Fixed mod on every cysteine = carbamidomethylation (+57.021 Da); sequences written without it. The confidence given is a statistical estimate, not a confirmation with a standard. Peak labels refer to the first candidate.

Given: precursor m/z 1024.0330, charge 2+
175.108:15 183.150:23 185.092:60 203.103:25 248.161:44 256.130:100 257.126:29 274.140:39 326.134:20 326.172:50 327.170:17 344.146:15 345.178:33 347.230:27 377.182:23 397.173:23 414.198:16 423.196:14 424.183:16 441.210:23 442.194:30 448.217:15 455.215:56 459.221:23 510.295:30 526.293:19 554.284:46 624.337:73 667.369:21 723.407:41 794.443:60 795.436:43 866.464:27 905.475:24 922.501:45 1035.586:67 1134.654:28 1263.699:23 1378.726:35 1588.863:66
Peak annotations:
248.16	y2 +TK
347.23	y3 +V
510.30	y4 +Y
624.34	y5 +N
723.41	y6 +V
794.44	y7 +A
922.50	y8 +Q
1035.59	y9 +L
1134.65	y10 +V
1263.70	y11 +E
1378.73	y12 +D
1588.86	y14 +PL
203.10	b2 +TT
274.14	b3 +A
345.18	b4 +A
459.22	b5 +N
905.48	y8-NH3
185.09	b2-H2O
256.13	b3-H2O
327.17	b4-H2O
441.21	b5-H2O
442.19	b5-NH3
175.11	a2
257.13	int. AAN
326.13	int. DEV-H2O
326.17	int. PLD
344.15	int. DEV
377.18	int. VNY
448.22	int. AVNY
455.22	int. PLDE
554.28	int. PLDEV
667.37	int. PLDEVL
Candidates:
1. TTAANPLDEVLQAVNYVTK | 90%
Modifications: none
Calculated mass: 2046.0633 Da
Precursor error: -5.8 ppm
Cleavages seen: 15 of 18
From protein: Corrinoid/iron-sulfur protein large subunit (acsC, Q07340)
Residues: 268-286
Taxon: Moorella thermoacetica
Measured neutral mass: 2046.051 Da
Cleavage: one end was not made by the enzyme

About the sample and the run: Sample organism: Moorella thermoacetica ATCC 39073. Conditions of this sample: strain: ATCC 39073. The protease here was trypsin. Run on Orbitrap Fusion Lumos, fragmented with HCD.